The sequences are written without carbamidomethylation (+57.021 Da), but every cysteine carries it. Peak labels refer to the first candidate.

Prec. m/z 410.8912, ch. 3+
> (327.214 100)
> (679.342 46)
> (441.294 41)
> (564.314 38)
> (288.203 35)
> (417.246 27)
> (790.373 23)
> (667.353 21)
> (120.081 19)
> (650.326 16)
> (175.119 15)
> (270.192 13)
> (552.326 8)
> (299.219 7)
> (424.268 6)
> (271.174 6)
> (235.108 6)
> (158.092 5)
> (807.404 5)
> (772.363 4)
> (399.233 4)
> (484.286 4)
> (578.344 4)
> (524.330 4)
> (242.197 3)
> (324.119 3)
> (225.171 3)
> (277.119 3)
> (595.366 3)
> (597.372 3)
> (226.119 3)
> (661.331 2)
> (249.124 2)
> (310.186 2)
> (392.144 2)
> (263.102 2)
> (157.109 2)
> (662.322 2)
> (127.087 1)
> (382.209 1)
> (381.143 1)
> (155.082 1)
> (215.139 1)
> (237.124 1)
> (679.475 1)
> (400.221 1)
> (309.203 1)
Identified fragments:
  120.081 immonium F
  127.087 b2-NH3++
  155.082 internal GP
  157.109 y1-H2O
  158.092 y1-NH3
  175.119 y1
  226.119 internal PQ
  235.108 internal DF-CO
  242.197 a2
  249.124 internal FE-CO
  263.102 internal DF
  270.192 b2
  271.174 y2-NH3
  277.119 internal FE
  288.203 y2
  299.219 a3
  309.203 b3-H2O
  310.186 b3-NH3
  327.214 b3
  392.144 internal DFE
  399.233 y3-H2O
  400.221 y3-NH3
  417.246 y3
  424.268 b4
  524.330 a5
  552.326 b5
  564.314 y4
  650.326 b6-NH3
  661.331 y5-H2O
  667.353 b6
  679.342 y5
  790.373 y6-NH3
  807.404 y6
Best candidate: RLGPQDFELR
Confidence: confident
Modifications: none | Formula: C54H87N17O16 | Monoisotopic mass: 1229.6517 Da | Matched intensity: 86% | Cleavages seen: 8 of 9 | Measured neutral mass: 1229.652 Da | Order not fixed by the main ion series: R1-L2

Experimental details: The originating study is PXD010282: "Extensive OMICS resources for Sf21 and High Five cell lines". Species in the dataset: Spodoptera frugiperda and Trichoplusia ni. The sample: strain: High Five; material: cells; extract: tryptic peptides, high pH reversed-phase prefractionated; method: MaxQuant Andromeda peak list, HCD FTMS. For digestion, trypsin was used. Fragment peaks have been charge-reduced to 1+ wherever their charge could be determined.